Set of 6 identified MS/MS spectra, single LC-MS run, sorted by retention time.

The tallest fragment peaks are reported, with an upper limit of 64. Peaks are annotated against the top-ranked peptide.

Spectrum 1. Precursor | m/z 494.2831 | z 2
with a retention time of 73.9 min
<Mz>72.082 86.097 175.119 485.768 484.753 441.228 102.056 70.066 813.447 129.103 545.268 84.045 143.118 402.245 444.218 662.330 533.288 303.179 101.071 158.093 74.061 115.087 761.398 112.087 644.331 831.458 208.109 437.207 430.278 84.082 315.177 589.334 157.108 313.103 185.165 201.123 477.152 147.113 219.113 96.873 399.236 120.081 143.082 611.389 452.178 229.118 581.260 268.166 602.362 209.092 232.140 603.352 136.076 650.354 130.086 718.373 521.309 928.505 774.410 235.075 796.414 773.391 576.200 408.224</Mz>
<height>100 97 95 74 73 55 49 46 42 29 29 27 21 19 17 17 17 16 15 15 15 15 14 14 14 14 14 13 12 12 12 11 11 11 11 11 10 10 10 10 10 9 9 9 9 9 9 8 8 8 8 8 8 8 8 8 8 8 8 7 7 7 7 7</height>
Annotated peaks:
| m/z | ion |
|---|---|
| 175.12 | y1 +R |
| 589.33 | y5 |
| 718.37 | y6 +E |
| 831.46 | y7 +L |
| 399.24 | b3 +RLE |
| 611.39 | b5 +VL |
| 813.45 | b7 +SD |
| 157.11 | y1-H2O |
| 158.09 | y1-NH3 |
| 796.41 | b7-NH3 |
| 485.77 | parent-NH3 2+ |
| 72.08 | immonium V |
| 84.05 | immonium E-H2O |
| 86.10 | immonium L/I |
| 102.06 | immonium E |
| 112.09 | immonium R-NH3 |
Putative IDs:
- RLEVLSDR | confident, 99%
Mods: none

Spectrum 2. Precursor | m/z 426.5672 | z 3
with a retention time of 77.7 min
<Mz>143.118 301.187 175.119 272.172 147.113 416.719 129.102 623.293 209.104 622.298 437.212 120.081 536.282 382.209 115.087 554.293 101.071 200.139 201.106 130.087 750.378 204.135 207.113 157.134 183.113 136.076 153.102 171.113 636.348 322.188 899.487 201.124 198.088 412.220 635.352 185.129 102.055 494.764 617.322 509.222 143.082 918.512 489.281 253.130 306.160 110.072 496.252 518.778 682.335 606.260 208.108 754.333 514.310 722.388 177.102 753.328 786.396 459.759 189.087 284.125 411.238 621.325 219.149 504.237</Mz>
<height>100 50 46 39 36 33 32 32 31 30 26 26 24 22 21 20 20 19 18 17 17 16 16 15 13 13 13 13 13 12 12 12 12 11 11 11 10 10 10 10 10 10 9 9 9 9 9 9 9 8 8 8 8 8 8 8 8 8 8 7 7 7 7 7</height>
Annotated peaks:
| m/z | ion |
|---|---|
| 147.11 | y1 +K |
| 204.14 | y2 +G |
| 301.19 | y3 +P |
| 786.40 | y7 |
| 899.49 | y8 +I |
| 518.78 | y9 2+ +H |
| 554.29 | y10 2+ +A |
| 171.11 | b2 +GI |
| 750.38 | b7 |
| 129.10 | y1-H2O |
| 130.09 | y1-NH3 |
| 411.24 | y4-H2O |
| 412.22 | y4-NH3 |
| 153.10 | b2-H2O |
| 143.12 | a2 |
| 722.39 | a7 |
| 322.19 | internal-IAH |
| 382.21 | internal-VQPG |
| 101.07 | immonium Q |
| 102.06 | immonium E |
| 110.07 | immonium H |
Putative IDs:
- GIAHIEEVQPGK | confident, 99%
Mods: none

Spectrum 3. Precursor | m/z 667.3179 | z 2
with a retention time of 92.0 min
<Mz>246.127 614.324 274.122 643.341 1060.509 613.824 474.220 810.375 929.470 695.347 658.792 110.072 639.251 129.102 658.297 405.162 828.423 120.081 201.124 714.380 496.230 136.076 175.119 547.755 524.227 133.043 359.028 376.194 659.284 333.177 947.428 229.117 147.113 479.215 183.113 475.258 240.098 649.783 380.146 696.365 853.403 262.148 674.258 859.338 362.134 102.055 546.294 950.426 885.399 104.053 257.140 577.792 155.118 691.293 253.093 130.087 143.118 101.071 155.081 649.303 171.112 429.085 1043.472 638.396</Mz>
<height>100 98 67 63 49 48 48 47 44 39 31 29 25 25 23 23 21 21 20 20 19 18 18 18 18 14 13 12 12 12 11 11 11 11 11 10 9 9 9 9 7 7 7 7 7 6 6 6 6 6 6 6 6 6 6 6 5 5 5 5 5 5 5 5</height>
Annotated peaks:
| m/z | ion |
|---|---|
| 147.11 | y1 +K |
| 333.18 | y3 +AD |
| 546.29 | y6 +GGV |
| 643.34 | y7 +P |
| 714.38 | y8 +A |
| 828.42 | y9 +N |
| 929.47 | y10 +T |
| 1060.51 | y11 +M |
| 274.12 | b2 +C[Carbamidomethyl]L |
| 405.16 | b3 +M |
| 691.29 | b6 +TNA |
| 129.10 | y1-H2O |
| 130.09 | y1-NH3 |
| 696.37 | y8-H2O |
| 674.26 | b6-NH3 |
| 133.04 | a1 |
| 246.13 | a2 |
| 143.12 | internal-VA-CO |
| 155.08 | internal-PG |
| 171.11 | internal-VA |
| 104.05 | immonium M |
Putative IDs:
- C[Carbamidomethyl]LMTNAPGGVADK | confident, 99%
Mods: carbamidomethylation on C1

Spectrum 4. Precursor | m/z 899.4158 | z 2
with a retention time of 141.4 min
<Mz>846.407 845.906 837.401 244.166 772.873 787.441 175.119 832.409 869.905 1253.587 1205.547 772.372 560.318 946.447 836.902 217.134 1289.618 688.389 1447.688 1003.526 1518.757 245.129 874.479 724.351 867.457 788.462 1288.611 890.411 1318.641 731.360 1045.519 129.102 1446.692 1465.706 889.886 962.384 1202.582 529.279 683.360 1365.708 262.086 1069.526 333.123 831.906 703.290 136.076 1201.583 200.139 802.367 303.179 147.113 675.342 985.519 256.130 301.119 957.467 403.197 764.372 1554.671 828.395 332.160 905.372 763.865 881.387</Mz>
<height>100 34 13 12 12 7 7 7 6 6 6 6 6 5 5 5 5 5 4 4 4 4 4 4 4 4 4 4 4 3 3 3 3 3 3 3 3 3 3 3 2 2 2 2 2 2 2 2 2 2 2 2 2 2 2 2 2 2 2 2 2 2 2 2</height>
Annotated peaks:
| m/z | ion |
|---|---|
| 147.11 | y1 +K |
| 244.17 | y2 +P |
| 731.36 | y7 |
| 946.45 | y9 +SQ |
| 1045.52 | y10 +V |
| 1205.55 | y11 +C[Carbamidomethyl] |
| 1318.64 | y12 +L |
| 1465.71 | y13 +F |
| 262.09 | b3 +GM[Oxidation]G |
| 333.12 | b4 +A |
| 1554.67 | b15 |
| 129.10 | y1-H2O |
| 1447.69 | y13-H2O |
| 724.35 | y13-H2O 2+ |
| 529.28 | b6-CH4SO |
| 890.41 | parent-H2O 2+ |
Putative IDs:
- GM[Oxidation]GAFLC[Carbamidomethyl]VSQGSDLDPK | confident, 99%
Mods: oxidation on M2 and carbamidomethylation on C7

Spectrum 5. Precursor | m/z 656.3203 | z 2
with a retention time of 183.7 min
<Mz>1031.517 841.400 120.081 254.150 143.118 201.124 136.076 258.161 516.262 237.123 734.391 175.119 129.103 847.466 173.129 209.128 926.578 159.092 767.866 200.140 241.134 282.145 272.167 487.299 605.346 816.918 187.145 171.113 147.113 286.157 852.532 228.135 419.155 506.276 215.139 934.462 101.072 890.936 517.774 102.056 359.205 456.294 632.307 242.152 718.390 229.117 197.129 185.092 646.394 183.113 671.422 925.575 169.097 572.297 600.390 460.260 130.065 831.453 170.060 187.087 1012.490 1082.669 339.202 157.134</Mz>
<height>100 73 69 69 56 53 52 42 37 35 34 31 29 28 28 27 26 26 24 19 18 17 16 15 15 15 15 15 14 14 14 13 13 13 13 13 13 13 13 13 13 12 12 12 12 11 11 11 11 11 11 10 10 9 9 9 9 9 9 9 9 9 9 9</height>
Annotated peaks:
| m/z | ion |
|---|---|
| 175.12 | y1 +R |
| 506.28 | y4 +LMS |
| 605.35 | y5 +V |
| 734.39 | y6 +E |
| 847.47 | y7 +L |
| 102.06 | a1 |
| 136.08 | immonium Y |
Putative IDs:
- EDGYLEVLMSR | probable, 90%
Mods: none

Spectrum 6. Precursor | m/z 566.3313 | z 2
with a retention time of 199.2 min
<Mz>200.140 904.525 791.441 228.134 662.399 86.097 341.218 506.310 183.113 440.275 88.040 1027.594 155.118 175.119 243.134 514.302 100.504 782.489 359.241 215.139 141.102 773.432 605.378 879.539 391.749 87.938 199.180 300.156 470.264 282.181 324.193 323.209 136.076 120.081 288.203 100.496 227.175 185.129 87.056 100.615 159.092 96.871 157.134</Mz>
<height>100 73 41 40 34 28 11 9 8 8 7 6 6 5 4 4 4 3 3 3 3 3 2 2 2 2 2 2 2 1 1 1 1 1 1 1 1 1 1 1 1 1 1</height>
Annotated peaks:
| m/z | ion |
|---|---|
| 175.12 | y1 +R |
| 288.20 | y2 +L |
| 359.24 | y3 +A |
| 506.31 | y4 +F |
| 605.38 | y5 +V |
| 662.40 | y6 +G |
| 791.44 | y7 +E |
| 904.53 | y8 +L |
| 228.13 | b2 +NI |
| 341.22 | b3 +L |
| 470.26 | b4 +E |
| 323.21 | b3-H2O |
| 324.19 | b3-NH3 |
| 87.06 | a1 |
| 200.14 | a2 |
| 157.13 | internal-AL-CO |
| 185.13 | internal-AL |
| 199.18 | internal-IL-CO |
| 215.14 | internal-LE-CO |
| 227.18 | internal-IL |
| 243.13 | internal-LE |
| 300.16 | internal-LEG |
| 86.10 | immonium L/I |
| 120.08 | immonium F |
Putative IDs:
- NILEGVFALR | confident, 99%
Mods: none

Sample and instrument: Conditions of this sample: organism: Synechococcus; treatment: cyanophage infection. Cleavage enzyme: trypsin. Spectra were recorded on Q Exactive using HCD fragmentation.